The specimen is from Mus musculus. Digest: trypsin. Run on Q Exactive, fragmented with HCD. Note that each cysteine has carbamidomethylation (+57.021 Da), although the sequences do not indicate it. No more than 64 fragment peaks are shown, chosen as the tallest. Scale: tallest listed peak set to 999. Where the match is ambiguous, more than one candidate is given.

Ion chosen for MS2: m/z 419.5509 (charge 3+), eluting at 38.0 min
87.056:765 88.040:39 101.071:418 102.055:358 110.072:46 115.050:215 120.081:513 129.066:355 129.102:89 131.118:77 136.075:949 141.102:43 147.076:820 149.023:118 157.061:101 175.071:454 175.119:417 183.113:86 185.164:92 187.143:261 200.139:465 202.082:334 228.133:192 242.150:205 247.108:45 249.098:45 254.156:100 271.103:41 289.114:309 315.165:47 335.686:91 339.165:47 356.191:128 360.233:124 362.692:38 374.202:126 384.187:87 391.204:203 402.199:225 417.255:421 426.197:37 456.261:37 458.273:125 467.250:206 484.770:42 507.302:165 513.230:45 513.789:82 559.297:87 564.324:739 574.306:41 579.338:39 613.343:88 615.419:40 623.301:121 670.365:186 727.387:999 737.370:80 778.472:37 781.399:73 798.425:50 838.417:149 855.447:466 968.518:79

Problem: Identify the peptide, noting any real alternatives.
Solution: SSNLQYFK(gg)R - 99%

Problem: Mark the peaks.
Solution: 727.387 is y4+ | 136.075 is imm(Y) | 147.076 is a2+ | 87.056 is imm(N) | 564.324 is y3+ | 120.081 is imm(F) | 855.447 is y5+ | 200.139 is int. NL-CO | 175.071 is b2+ | 417.255 is y2+ | 101.071 is imm(Q) | 175.119 is y1+ | 202.082 is int. SN | 289.114 is b3+ | 402.199 is b4+ | 242.150 is int. LQ | 228.133 is int. NL | 838.417 is y5-NH3+ | 356.191 is int. NLQ | 374.202 is a4+ | 157.061 is b2-H2O+ | 384.187 is b4-H2O+ | 315.165 is int. SNL | 513.230 is b5-NH3+ | 484.770 is y6++ | 271.103 is b3-H2O+

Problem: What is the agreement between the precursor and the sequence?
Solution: -0.1 ppm, based on a calculated m/z of 419.5509.

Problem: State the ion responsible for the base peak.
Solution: The peak at m/z 727.387 belongs to y4+, i.e. the last 4 residues (YFKR), charge 1+.

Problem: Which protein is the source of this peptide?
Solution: Huntingtin-interacting protein 1 (Hip1, Q8VD75), residues 276 to 284.